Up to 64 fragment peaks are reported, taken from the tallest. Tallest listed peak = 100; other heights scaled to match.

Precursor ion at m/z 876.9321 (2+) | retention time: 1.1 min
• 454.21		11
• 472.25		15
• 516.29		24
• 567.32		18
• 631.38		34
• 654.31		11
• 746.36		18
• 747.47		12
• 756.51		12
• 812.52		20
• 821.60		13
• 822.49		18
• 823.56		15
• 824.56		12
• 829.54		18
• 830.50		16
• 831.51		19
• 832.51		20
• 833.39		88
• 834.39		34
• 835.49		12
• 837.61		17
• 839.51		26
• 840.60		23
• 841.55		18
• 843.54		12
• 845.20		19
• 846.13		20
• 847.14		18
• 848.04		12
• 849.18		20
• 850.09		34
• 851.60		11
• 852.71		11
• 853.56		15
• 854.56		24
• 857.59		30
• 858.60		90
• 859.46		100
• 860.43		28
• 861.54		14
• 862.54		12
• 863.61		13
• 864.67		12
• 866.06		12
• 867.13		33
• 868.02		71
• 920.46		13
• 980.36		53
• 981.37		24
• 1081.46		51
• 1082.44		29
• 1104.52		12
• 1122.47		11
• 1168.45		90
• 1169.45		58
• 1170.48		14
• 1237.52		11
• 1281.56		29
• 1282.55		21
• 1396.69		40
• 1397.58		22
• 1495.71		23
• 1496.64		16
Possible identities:
  Q[Deamidated]KVDLSTFSDDEVLR	0.98
Chemical formula: C75H121N19O29; Calculated monoisotopic mass: 1751.8578 Da; Precursor mass error: -4.6 ppm; Observed mass: 1751.850 Da; Residues the ladder does not order: E12-R15
Interpreted peaks:
| m/z | ion |
|---|---|
| 1168.45 | y10 |
| 833.39 | y7 |
| 868.02 | parent-H2O++ |
| 1169.45 | y10 isotope |
| 980.36 | y8 |
| 1081.46 | y9 |
| 1396.69 | y12 |
| 631.38 | y5 |
| 834.39 | y7 isotope |
| 1082.44 | y9 isotope |
| 1281.56 | y11 |
| 981.37 | y8 isotope |
| 516.29 | y4 |
| 1495.71 | y13 |
| 1397.58 | y12 isotope |
| 1282.55 | y11 isotope |
| 812.52 | y14++ |
| 567.32 | b5-H2O |
| 746.36 | y6 |
| 1496.64 | y13 isotope |
| 472.25 | b4 |
| 920.46 | b8 |
| 1104.52 | b10-H2O |
| 454.21 | b4-H2O |
| 654.31 | b6-H2O |
| 1237.52 | b11 |
| 1122.47 | b10 |

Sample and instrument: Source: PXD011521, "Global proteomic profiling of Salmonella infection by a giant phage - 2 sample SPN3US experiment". Cells pelleted and boiled in SDS buffer; SDS-PAGE with six gel slices per lane; TCEP reduction, iodoacetamide alkylation, trypsin digestion; label-free HPLC-ESI-MS/MS on an LTQ Orbitrap Velos Pro. Digestion: trypsin. Instrument for these spectra: LTQ Orbitrap Velos. Fragment tolerance: 0.5 m/z.